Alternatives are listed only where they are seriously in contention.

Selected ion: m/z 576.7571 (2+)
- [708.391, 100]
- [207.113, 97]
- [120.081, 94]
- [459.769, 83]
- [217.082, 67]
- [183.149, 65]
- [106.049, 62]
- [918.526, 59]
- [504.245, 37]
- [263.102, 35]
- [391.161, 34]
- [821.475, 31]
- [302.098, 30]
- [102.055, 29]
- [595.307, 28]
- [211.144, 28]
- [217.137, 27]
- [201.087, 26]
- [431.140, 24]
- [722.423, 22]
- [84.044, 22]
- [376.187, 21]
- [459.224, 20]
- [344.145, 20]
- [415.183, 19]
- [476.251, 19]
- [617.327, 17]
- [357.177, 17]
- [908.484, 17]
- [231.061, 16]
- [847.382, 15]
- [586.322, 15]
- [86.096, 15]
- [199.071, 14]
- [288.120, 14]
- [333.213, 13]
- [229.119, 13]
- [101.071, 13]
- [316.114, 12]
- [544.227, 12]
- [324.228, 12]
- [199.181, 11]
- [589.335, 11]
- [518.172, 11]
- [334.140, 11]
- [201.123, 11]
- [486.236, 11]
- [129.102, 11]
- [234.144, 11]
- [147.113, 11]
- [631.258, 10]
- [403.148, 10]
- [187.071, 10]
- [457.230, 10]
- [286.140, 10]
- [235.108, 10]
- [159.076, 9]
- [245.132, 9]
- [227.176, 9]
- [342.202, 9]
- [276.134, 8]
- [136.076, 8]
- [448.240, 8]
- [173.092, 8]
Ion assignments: [(106.049, "y_1"), (276.134, "b_3"), (391.161, "b_4"), (504.245, "b_5"), (617.327, "b_6"), (847.382, "b_8"), (217.082, "y_2-H2O"), (288.120, "y_3-H2O"), (403.148, "y_4-H2O"), (518.172, "y_5-H2O"), (631.258, "y_6-H2O"), (486.236, "b_5-H2O"), (101.071, "a_2"), (476.251, "a_5"), (589.335, "a_6"), (302.098, "internal DDA"), (316.114, "internal DAE"), (334.140, "internal AFD"), (342.202, "internal DLL"), (344.145, "internal LDD"), (376.187, "internal FDL"), (415.183, "internal LDDA"), (431.140, "internal DDAE"), (457.230, "internal DLLD"), (84.044, "Imm-E-H2O"), (86.096, "Imm-L/I"), (102.055, "Imm-E"), (120.081, "Imm-F")]
Match: GAFDLLDDAES
Confidence: 0.99
Calculated monoisotopic mass: 1151.4982 Da | Precursor mass error: +1.2 ppm | Protein match: Protein Iojap, chloroplastic (KIW84_010179, A0A9D4YJ62) | Position in protein: 263-273

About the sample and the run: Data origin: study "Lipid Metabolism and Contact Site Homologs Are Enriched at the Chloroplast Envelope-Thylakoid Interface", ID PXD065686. Derived from Lathyrus oleraceus. The sample: material: chloroplast membrane fraction; extract: sucrose gradient membrane fraction, in-gel tryptic digest. The proteins underwent trypsin digestion. Acquisition was done on Orbitrap Eclipse.